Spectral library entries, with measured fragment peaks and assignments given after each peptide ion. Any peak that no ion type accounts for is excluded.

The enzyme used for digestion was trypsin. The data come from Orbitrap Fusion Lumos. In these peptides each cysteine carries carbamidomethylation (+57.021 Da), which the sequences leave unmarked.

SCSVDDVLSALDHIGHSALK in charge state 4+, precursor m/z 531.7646
159.076 3 internal-SA
159.113 12 internal-SV-CO
187.108 6 internal-SV
201.124 3 y4-NH3++
220.075 3 a2
248.070 12 b2
260.197 6 y2
302.135 3 internal-SVD
317.092 4 b3-H2O
330.130 3 internal-VDD
331.234 3 y3
335.103 4 b3
366.177 2 internal-LDH
416.160 7 b4-H2O
416.896 3 y12+++
417.162 8 internal-SVDD
418.267 6 y4
431.749 8 y8++
434.171 4 b4
489.263 10 y9++
545.805 17 y10++
549.198 6 b5
555.326 3 y5
581.324 21 y11++
612.348 17 y6
615.834 9 y12-H2O++
624.840 100 y12++
646.215 10 b6-H2O
664.226 28 b6
672.377 8 y13-H2O++
681.382 40 y13++
725.432 9 y7
735.299 4 a7
745.284 9 b7-H2O
763.294 11 b7
788.430 3 y15++
836.938 4 y16-H2O++
845.943 12 y16++
862.491 9 y8
977.518 10 y9
1090.602 3 y10
P(correct): 0.99

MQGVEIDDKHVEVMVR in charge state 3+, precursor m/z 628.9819
175.119 34 y1
274.188 9 y2
286.141 33 internal-GVE
300.102 77 b3-NH3
405.229 18 y3
435.238 91 y7++
499.286 54 y8++
504.298 38 y4
622.980 71 precursor-H2O+++
623.314 100 precursor-NH3+++
633.341 96 y5
732.409 95 y6
869.468 76 y7
997.564 17 y8
P(correct): 0.98

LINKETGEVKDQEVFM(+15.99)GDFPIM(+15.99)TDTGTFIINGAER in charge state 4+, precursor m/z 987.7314
175.119 10 y1
199.181 26 a2
217.082 12 internal-TD
227.176 19 b2
249.091 14 internal-M(+15.99)T
318.130 11 internal-TDT
320.092 13 internal-M(+15.99)GD
358.181 39 internal-PIM(+15.99)
432.221 25 y4
467.161 20 internal-FM(+15.99)GD
546.264 58 y5
574.256 32 internal-PIM(+15.99)TD
598.358 15 b5
659.349 100 y6
699.406 16 b6
742.887 15 b13++
772.434 68 y7
792.418 14 b14++
865.956 15 b15++
876.432 11 y16++
919.502 60 y8
984.539 10 b9
1020.550 29 y9
1025.496 61 b18++
1077.571 62 y10
1099.029 38 b19++
1099.532 78 b19++ M+1
1178.617 38 y11
1204.099 23 b21++
1204.599 38 b21++ M+1
1293.646 18 y12
1376.683 12 y13-H2O
1394.695 29 y13
P(correct): 0.99